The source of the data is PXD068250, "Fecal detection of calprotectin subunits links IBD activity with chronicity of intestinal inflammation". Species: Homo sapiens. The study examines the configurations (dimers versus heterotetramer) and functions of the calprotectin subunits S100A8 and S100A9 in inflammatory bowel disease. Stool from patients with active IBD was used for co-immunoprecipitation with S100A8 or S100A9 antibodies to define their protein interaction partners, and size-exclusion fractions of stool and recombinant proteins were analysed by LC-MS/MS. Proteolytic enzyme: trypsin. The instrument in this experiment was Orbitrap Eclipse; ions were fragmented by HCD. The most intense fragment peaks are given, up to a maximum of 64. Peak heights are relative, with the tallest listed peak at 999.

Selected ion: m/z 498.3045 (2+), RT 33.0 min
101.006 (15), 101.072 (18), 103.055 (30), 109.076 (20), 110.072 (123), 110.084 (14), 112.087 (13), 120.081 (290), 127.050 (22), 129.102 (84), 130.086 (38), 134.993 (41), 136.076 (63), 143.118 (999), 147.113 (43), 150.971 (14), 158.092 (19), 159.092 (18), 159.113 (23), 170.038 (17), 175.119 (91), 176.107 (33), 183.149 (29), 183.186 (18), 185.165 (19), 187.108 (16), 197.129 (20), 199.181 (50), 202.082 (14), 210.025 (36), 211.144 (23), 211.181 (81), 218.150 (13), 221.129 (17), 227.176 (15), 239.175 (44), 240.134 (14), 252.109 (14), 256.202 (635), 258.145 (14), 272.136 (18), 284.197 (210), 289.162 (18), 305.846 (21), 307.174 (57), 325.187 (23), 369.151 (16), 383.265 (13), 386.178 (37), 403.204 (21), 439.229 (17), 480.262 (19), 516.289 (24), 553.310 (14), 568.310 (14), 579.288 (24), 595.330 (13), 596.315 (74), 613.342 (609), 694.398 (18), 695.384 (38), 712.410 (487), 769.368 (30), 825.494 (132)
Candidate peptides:
#1 (cam)-IIVPLNNR (high, 85%)
Modified residues: carbamidomethylation on the N-terminus | Error: +2.1 ppm | Protein's organism: Homo sapiens | Order taken from the database: none
Peak annotations:
112.087  R-NH3 immonium
143.118  a1+
158.092  y1-NH3+
175.119  y1+
183.149  internal-PL-CO
197.129  internal-VP
211.144  internal-PL
256.202  a2+
272.136  y2-NH3+
284.197  b2+
289.162  y2+
307.174  y5++
325.187  internal-PLN
383.265  b3+
386.178  y3-NH3+
403.204  y3+
439.229  internal-PLNN
516.289  y4+
596.315  y5-NH3+
613.342  y5+
695.384  y6-NH3+
712.410  y6+
825.494  y7+